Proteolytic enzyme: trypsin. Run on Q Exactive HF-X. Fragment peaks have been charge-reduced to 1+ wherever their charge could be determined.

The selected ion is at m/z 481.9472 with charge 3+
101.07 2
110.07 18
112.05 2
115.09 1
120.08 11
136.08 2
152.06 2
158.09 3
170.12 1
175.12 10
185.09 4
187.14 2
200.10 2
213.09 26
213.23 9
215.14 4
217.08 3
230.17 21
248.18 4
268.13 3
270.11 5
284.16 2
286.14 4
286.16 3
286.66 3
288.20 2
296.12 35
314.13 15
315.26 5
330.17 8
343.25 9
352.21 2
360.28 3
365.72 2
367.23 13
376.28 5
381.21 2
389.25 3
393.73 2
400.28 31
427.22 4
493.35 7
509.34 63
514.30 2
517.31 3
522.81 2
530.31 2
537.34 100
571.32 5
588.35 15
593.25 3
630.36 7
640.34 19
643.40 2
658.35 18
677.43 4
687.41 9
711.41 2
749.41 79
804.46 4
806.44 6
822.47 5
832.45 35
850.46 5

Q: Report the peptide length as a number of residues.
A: 11 amino acid residues.

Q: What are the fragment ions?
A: 175.12 [y_1 +R], 288.20 [y_2 +I], 389.25 [y_3 +T], 517.31 [y_4 +Q], 588.35 [y_5 +A], 687.41 [y_6 +V], 367.23 [b_1 +[+229.1629]-H], 514.30 [b_2 +F], 571.32 [b_3 +G], 286.16 [b_3++], 658.35 [b_4 +S], 158.09 [y_1-NH3], 640.34 [b_4-H2O], 630.36 [a_4], 101.07 [immonium Q], 110.07 [immonium H], 120.08 [immonium F], 230.17 [whole tag]

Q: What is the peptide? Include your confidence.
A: [+229.1629]-HFGSVVAQTIR
Estimated probability: 99%

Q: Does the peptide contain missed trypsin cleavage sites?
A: The peptide contains none.

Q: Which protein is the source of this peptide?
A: FAS-associated factor 1 (FAF1, Q9UNN5), residues 431 to 441.

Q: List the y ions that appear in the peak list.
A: y1, y2, y3, y4, y5 and y6.

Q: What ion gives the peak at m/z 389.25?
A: m/z 389.25 is labelled y_3, which refers to the last 3 residues (TIR), charge 1+.